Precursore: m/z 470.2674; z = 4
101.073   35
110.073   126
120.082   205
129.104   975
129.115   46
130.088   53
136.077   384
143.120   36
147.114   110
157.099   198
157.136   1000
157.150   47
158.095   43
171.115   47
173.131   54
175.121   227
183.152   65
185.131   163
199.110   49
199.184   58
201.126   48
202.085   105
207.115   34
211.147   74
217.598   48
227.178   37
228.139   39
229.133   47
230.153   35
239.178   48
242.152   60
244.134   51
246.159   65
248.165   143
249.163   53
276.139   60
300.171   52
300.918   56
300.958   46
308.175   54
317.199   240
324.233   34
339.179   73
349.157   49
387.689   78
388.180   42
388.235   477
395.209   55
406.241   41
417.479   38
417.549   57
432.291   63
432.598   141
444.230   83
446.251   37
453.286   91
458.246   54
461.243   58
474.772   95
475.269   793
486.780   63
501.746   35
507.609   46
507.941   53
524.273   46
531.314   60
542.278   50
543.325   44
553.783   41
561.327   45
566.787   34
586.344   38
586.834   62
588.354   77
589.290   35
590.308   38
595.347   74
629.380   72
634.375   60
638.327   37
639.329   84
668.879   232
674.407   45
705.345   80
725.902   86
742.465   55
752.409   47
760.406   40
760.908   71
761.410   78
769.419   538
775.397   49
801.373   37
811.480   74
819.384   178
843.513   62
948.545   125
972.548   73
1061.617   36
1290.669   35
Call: AIGVSNFQIHHLEALTK (0.99)
Calculated monoisotopic mass: 1877.0159 Da | Matched intensity: 46% | Bond coverage: 14 of 16 | Species: Leuconostoc gasicomitatum | Neutral mass: 1877.040 Da | Order not shown by the fragments: A1-I2, A14-L15
Peak labels: 147.11 y1, 248.17 y2, 432.29 y4, 561.33 y5, 674.41 y6, 811.48 y7, 406.24 y7 2+, 948.55 y8, 474.77 y8 2+, 1061.62 y9, 531.31 y9 2+, 595.35 y10 2+, 668.88 y11 2+, 446.25 y11 3+, 725.90 y12 2+, 769.42 y13 2+, 185.13 b2, 242.15 b3, 129.10 y1-H2O, 130.09 y1-NH3, 230.15 y2-H2O, 543.33 y5-H2O, 586.34 y10-H2O 2+, 586.83 y10-NH3 2+, 760.41 y13-H2O 2+, 760.91 y13-NH3 2+, 157.14 a2, 244.13 int. GVS, 349.16 int. SNF, 101.07 Q immonium, 110.07 H immonium, 120.08 F immonium, 761.41 y13-NH3 2+ iso1
Likely co-fragmented peptide: GIHSFYNLSAAAR, charge 3, m/z 469.58; its peaks: 171.12 b2, 175.12 y1, 246.16 y2, 308.18 b3, 317.20 y3, 388.24 y4, 395.21 b4, 475.27 y5, 542.28 b5, 588.35 y6, 705.35 b6, 819.38 b7

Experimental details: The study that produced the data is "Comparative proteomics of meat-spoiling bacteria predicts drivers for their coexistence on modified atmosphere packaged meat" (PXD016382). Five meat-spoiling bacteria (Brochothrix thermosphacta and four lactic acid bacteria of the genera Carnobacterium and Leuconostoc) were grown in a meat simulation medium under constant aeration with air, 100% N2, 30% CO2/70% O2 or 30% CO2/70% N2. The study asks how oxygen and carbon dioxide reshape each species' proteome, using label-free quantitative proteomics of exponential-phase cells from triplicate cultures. Sample conditions: material: bacterial cells; medium: meat simulation medium; time: exponential growth phase. Digestion: trypsin. Which instrument and fragmentation? Q Exactive HF-X and HCD.